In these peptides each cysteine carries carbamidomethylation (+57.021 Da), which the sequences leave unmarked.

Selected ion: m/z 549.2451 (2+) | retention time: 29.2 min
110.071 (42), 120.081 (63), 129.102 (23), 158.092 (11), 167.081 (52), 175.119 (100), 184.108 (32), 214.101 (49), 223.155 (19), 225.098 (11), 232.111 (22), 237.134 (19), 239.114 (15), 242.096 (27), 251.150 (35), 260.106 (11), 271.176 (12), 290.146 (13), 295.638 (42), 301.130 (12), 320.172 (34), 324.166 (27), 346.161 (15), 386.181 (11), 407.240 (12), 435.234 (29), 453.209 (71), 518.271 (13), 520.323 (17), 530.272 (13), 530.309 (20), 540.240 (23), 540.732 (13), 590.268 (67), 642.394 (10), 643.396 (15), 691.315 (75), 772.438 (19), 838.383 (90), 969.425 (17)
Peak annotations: [(110.071, "imm H"), (120.081, "imm F"), (158.092, "y(1)-NH3+"), (175.119, "y(1)+"), (232.111, "a(2)+"), (239.114, "TH internal"), (242.096, "b(2)-H2O+"), (260.106, "b(2)+"), (290.146, "y(2)+"), (295.638, "y(4)++"), (301.130, "HY internal"), (346.161, "y(5)++"), (386.181, "FTH internal"), (453.209, "y(3)+"), (540.240, "precursor-H2O++"), (540.732, "precursor-NH3++"), (590.268, "y(4)+"), (691.315, "y(5)+"), (838.383, "y(6)+"), (969.425, "y(7)+")]
First choice: QMFTHYDR, 0.99
Modified residues: none | Formula: C48H68N14O14S | Calculated mass: 1096.4760 Da | Error: -0.3 ppm | Intensity explained: 62% | Source protein: Clathrin heavy chain 1 (CLTC, Q00610) | Protein positions: 603-610 | Species: Homo sapiens | Observed mass: 1096.476 Da

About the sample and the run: In terms of species, the sample is from Homo sapiens. Conditions of this sample: clinical group: histologically normal; time: adult; material: urinary bladder; extract: basic reversed-phase peptide fractionation; method: basic reversed-phase fractionation, LTQ Orbitrap Elite; fraction: 04. The fragments were produced by HCD.